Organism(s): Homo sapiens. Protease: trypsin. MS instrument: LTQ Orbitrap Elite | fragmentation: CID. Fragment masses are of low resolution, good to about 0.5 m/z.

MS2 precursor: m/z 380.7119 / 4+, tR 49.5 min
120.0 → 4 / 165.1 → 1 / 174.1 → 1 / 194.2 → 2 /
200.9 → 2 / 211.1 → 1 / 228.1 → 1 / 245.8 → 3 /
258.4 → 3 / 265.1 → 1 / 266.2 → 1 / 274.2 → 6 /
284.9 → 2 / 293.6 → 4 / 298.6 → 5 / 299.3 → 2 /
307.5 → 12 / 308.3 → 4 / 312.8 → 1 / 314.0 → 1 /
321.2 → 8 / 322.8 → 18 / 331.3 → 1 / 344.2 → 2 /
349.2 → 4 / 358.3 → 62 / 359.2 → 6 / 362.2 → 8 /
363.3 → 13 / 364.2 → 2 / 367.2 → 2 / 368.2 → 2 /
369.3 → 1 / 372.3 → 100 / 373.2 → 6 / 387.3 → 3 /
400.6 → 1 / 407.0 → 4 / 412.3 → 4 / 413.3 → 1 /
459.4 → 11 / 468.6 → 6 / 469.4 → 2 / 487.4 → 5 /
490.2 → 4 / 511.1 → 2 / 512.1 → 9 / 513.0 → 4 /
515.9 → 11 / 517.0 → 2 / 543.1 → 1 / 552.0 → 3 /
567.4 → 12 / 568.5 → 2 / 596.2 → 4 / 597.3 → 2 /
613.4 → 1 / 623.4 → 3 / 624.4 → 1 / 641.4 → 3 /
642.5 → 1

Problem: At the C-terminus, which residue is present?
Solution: That is arginine (R).

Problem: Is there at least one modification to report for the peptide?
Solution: Negative.

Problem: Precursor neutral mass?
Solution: It comes to 1518.818 Da, via (m/z − 1.00728) × 4.

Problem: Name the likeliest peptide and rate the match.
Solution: RSSSEEKLLCLVR
How sure: 0.98

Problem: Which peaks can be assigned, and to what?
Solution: y6^2 = 358.3, b10^2 = 567.4, b9^2 = 515.9, b8^2 = 459.4, y8^2 = 487.4, y4 = 490.2, y3 = 387.3, y9^2 = 552.0

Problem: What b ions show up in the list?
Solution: b8, b9 and b10.